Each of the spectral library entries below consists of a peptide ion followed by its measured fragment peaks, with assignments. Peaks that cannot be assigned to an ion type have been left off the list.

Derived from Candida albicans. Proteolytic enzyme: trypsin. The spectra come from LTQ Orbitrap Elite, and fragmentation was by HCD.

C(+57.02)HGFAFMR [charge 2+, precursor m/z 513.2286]
* 728.3590 ... 100.0 [y6]
* 110.0724 ... 81.9 [Imm-H]
* 120.0818 ... 61.1 [Imm-F]
* 298.0985 ... 51.8 [b2]
* 175.1202 ... 45.8 [y1]
* 433.2138 ... 30.7 [y7(2+)]
* 270.1026 ... 18.2 [a2]
* 671.3386 ... 17.1 [y5]
* 158.0933 ... 14.7 [y1-NH3]
* 104.0537 ... 13.8 [Imm-M]
* 524.2661 ... 13.3 [y4]
* 504.7138 ... 12.4 [precursor-NH3(2+)]
* 289.1352 ... 11.7 [y2-NH3]
* 133.0443 ... 10.1 [a1]
* 355.1199 ... 9.2 [b3]
* 112.0877 ... 7.7 [Imm-R-NH3]
Estimated probability: 99%

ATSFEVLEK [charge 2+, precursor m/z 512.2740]
* 120.0817 ... 100.0 [Imm-F]
* 145.0980 ... 46.7 [a2]
* 147.1136 ... 43.2 [y1]
* 129.1031 ... 41.2 [y1-H2O]
* 851.4551 ... 33.9 [y7]
* 130.0871 ... 26.0 [y1-NH3]
* 364.1524 ... 23.2 [int. SFE]
* 173.0931 ... 23.0 [b2]
* 155.0823 ... 21.5 [b2-H2O]
* 389.2424 ... 20.9 [y3]
* 276.1561 ... 18.6 [y2]
* 258.1461 ... 17.7 [y2-H2O]
* 488.3099 ... 16.4 [y4]
* 764.4297 ... 16.1 [y6]
* 102.0556 ... 13.3 [Imm-E]
* 463.2196 ... 10.9 [int. SFEV]
* 242.1147 ... 10.5 [b3-H2O]
Estimated probability: 99%

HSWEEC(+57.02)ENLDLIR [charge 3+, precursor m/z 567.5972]
* 516.3173 ... 100.0 [y4]
* 175.1199 ... 96.9 [y1]
* 102.0560 ... 91.3 [Imm-E]
* 401.2889 ... 85.4 [y3]
* 110.0723 ... 72.4 [Imm-H]
* 669.2663 ... 67.3 [b5]
* 133.0440 ... 67.1 [Imm-C(cam)]
* 225.0998 ... 64.2 [b2]
* 540.2232 ... 62.6 [b4]
* 743.4451 ... 55.8 [y6]
* 629.4022 ... 42.1 [y5]
* 411.1781 ... 30.0 [b3]
* 855.4579 ... 28.2 [y7-NH3]
* 872.4872 ... 27.5 [y7]
* 726.4235 ... 26.1 [y6-NH3]
* 288.2059 ... 23.8 [y2]
* 271.1777 ... 18.7 [y2-NH3]
* 829.2944 ... 17.0 [b6]
Estimated probability: 99%

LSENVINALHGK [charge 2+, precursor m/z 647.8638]
* 129.1031 ... 100.0 [y1-H2O]
* 752.4464 ... 99.9 [y7]
* 110.0722 ... 92.2 [Imm-H]
* 341.1944 ... 70.7 [y3]
* 147.1136 ... 60.7 [y1]
* 639.3626 ... 59.1 [y6]
* 173.1295 ... 41.8 [a2]
* 201.1245 ... 41.3 [b2]
* 102.0560 ... 37.6 [Imm-E]
* 183.1140 ... 37.6 [b2-H2O]
* 204.1357 ... 32.2 [y2]
* 331.1265 ... 28.4 [int. SEN]
* 130.0871 ... 28.1 [y1-NH3]
* 965.5649 ... 27.7 [y9]
* 299.1729 ... 27.4 [int. INA]
* 308.1721 ... 24.8 [int. LHG]
* 851.5146 ... 24.0 [y8]
* 312.1560 ... 23.8 [b3-H2O]
* 454.2797 ... 19.6 [y4]
* 444.2126 ... 19.0 [b4]
* 186.1247 ... 18.6 [y2-H2O]
Estimated probability: 99%

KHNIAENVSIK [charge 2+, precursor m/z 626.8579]
* 129.1031 ... 100.0 [y1-H2O]
* 110.0722 ... 60.0 [Imm-H]
* 562.8099 ... 45.6 [y10(2+)]
* 147.1137 ... 45.3 [y1]
* 987.5527 ... 31.6 [y9]
* 130.0870 ... 27.7 [y1-NH3]
* 760.4255 ... 14.8 [y7]
* 347.2305 ... 14.7 [y3]
* 266.1622 ... 14.4 [b2]
* 873.5055 ... 10.9 [y8]
* 807.4111 ... 10.5 [b7]
* 260.1971 ... 8.0 [y2]
* 1124.6061 ... 6.9 [y10]
* 975.5010 ... 6.7 [b9-H2O]
* 299.1739 ... 6.4 [int. NIA]
* 993.5250 ... 6.3 [b9]
* 618.3495 ... 6.2 [precursor-NH3(2+)]
* 365.1959 ... 5.0 [int. HNI]
* 497.2605 ... 4.6 [b9(2+)]
* 101.1085 ... 4.6 [a1]
* 446.3009 ... 4.6 [y4]
* 249.1359 ... 4.4 [b2-NH3]
* 404.2108 ... 4.4 [b7(2+)]
* 689.3847 ... 4.3 [y6]
Estimated probability: 99%

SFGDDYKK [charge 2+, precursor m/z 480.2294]
* 207.1141 ... 100.0 [a2]
* 120.0818 ... 42.9 [Imm-F]
* 129.1032 ... 39.5 [y1-H2O]
* 725.3503 ... 35.5 [y6]
* 136.0765 ... 14.3 [Imm-Y]
* 288.0845 ... 11.4 [int. GDD]
* 147.1134 ... 10.2 [y1]
* 275.2093 ... 9.1 [y2]
* 292.1665 ... 8.5 [int. YK]
* 235.1088 ... 7.3 [b2]
* 130.0873 ... 7.1 [y1-NH3]
* 438.2727 ... 6.4 [y3]
* 553.2957 ... 4.8 [y4]
* 668.3279 ... 3.6 [y5]
* 436.7132 ... 3.0 [y7(2+)]
* 173.0574 ... 2.6 [int. GD]
* 451.1469 ... 2.4 [int. GDDY]
* 707.3364 ... 2.3 [y6-H2O]
* 363.1794 ... 2.0 [y6(2+)]
Estimated probability: 99%